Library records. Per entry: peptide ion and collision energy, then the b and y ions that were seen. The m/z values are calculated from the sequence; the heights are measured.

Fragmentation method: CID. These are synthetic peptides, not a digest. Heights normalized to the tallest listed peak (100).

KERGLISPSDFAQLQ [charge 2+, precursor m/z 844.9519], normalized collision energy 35
258.145 <0.11> (b2)
260.160 <2.79> (y2)
388.219 <1.45> (y3)
392.737 <0.13> (b7²⁺)
414.246 <1.70> (b3)
441.264 <0.26> (b8²⁺)
459.256 <1.78> (y4)
471.267 <0.50> (b4)
542.293 <1.50> (b10²⁺)
584.352 <5.08> (b5)
606.325 <8.23> (y5)
615.828 <2.33> (b11²⁺)
651.346 <4.85> (b12²⁺)
697.436 <31.79> (b6)
715.375 <32.45> (b13²⁺)
716.383 <16.63> (y13²⁺)
721.352 <0.81> (y6)
771.917 <100.00> (b14²⁺)
780.904 <5.01> (y14²⁺)
784.468 <11.49> (b7)
808.384 <1.54> (y7)
881.520 <0.70> (b8)
905.436 <16.70> (y8)
968.552 <1.64> (b9)
992.468 <15.76> (y9)
1083.579 <38.38> (b10)
1105.552 <1.92> (y10)
1218.636 <0.27> (y11)
1230.648 <7.09> (b11)
1275.658 <1.19> (y12)
1301.685 <11.05> (b12)
1429.743 <7.43> (b13)
1431.759 <2.78> (y13)
1542.828 <3.09> (b14)
1560.802 <1.24> (y14)

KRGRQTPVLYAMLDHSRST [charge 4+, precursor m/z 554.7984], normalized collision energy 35
166.780 <0.16> (b4³⁺)
182.103 <0.33> (y3²⁺)
196.435 <0.10> (y5³⁺)
207.098 <0.93> (y2)
209.466 <0.60> (b5³⁺)
225.619 <1.25> (y4²⁺)
234.777 <3.02> (y6³⁺)
243.149 <0.04> (b6³⁺)
249.667 <2.57> (b4²⁺)
272.472 <0.59> (y7³⁺)
275.500 <0.27> (b7³⁺)
285.203 <6.40> (b2)
294.148 <17.03> (y5²⁺)
308.523 <0.69> (b8³⁺)
316.152 <0.61> (y8³⁺)
339.831 <0.73> (y9³⁺)
342.225 <1.33> (b3)
346.217 <1.83> (b9³⁺)
351.662 <7.32> (y6²⁺)
363.199 <3.81> (y3)
364.220 <1.65> (b6²⁺)
394.185 <1.28> (y10³⁺)
400.572 <2.93> (b10³⁺)
408.204 <8.58> (y7²⁺)
412.746 <1.17> (b7²⁺)
424.251 <7.53> (b11³⁺)
450.231 <25.76> (y4)
462.280 <7.60> (b8²⁺)
464.903 <2.01> (y12³⁺)
467.931 <3.39> (b12³⁺)
473.724 <17.07> (y8²⁺)
497.254 <3.34> (y13³⁺)
498.326 <6.06> (b4)
509.243 <10.38> (y9²⁺)
518.822 <33.23> (b9²⁺)
543.968 <25.24> (b14³⁺)
573.622 <2.19> (y15³⁺)
587.290 <33.06> (y5)
589.654 <15.08> (b15³⁺)
590.774 <6.21> (y10²⁺)
600.354 <32.37> (b10²⁺)
618.665 <6.05> (b16³⁺)
625.656 <1.63> (y16³⁺)
626.385 <2.34> (b5)
635.873 <100.00> (b11²⁺)
644.663 <20.86> (y17³⁺)
647.316 <4.34> (y11²⁺)
670.699 <4.02> (b17³⁺)
696.697 <3.04> (y18³⁺)
696.851 <3.04> (y12²⁺)
701.393 <83.79> (b12²⁺)
702.317 <64.26> (y6)
727.432 <1.43> (b6)
745.377 <11.33> (y13²⁺)
757.935 <19.29> (b13²⁺)
795.901 <1.72> (y14²⁺)
815.401 <79.79> (y7)
815.448 <79.79> (b14²⁺)
824.485 <0.69> (b7)
859.930 <0.70> (y15²⁺)
923.553 <0.31> (b8)
927.494 <0.61> (b16²⁺)
946.441 <3.33> (y8)
966.491 <0.26> (y17²⁺)
1005.544 <0.08> (b17²⁺)
1017.478 <1.30> (y9)
1036.637 <0.11> (b9)
1044.542 <0.04> (y18²⁺)
1180.542 <0.46> (y10)
1199.701 <0.03> (b10)
1293.626 <0.07> (y11)
1401.778 <0.03> (b12)
1489.747 <0.09> (y13)

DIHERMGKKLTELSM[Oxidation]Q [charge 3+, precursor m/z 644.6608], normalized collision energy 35
229.118 <1.57> (b2)
248.114 <0.34> (b4²⁺)
294.112 <3.05> (y2)
326.164 <0.69> (b5²⁺)
366.177 <1.97> (b3)
381.144 <3.56> (y3)
483.252 <1.68> (y8²⁺)
484.243 <3.56> (b8²⁺)
494.228 <5.58> (y4)
495.220 <4.26> (b4)
547.300 <3.85> (y9²⁺)
548.290 <6.28> (b9²⁺)
604.832 <7.93> (b10²⁺)
623.271 <47.88> (y5)
651.321 <0.49> (b5)
655.356 <3.55> (b11²⁺)
719.381 <6.88> (y12²⁺)
719.877 <6.88> (b12²⁺)
724.318 <3.50> (y6)
776.419 <25.61> (b13²⁺)
783.903 <7.11> (y13²⁺)
837.402 <8.10> (y7)
839.383 <1.92> (b7)
852.432 <14.48> (y14²⁺)
893.453 <100.00> (b15²⁺)
965.497 <0.66> (y8)
967.478 <2.07> (b8)
1093.592 <0.19> (y9)
1095.573 <0.17> (b9)
1309.704 <0.19> (b11)
1438.747 <0.23> (b12)

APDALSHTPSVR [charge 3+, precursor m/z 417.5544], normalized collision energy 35
169.097 <22.32> (b2)
175.119 <2.05> (y1)
181.113 <0.09> (y3²⁺)
229.640 <9.11> (y4²⁺)
274.187 <0.46> (y2)
280.164 <6.15> (y5²⁺)
284.124 <12.82> (b3)
346.672 <12.01> (b7²⁺)
348.693 <2.89> (y6²⁺)
355.161 <12.76> (b4)
392.209 <14.96> (y7²⁺)
397.196 <56.68> (b8²⁺)
445.722 <0.45> (b9²⁺)
448.751 <22.22> (y8²⁺)
458.272 <52.27> (y4)
468.245 <5.81> (b5)
484.270 <17.30> (y9²⁺)
541.783 <100.00> (y10²⁺)
555.277 <0.97> (b6)
559.320 <12.12> (y5)
590.309 <26.61> (y11²⁺)
692.336 <4.07> (b7)
696.379 <1.11> (y6)
783.411 <1.16> (y7)
793.384 <2.28> (b8)
890.437 <0.17> (b9)
896.495 <0.20> (y8)
977.469 <0.04> (b10)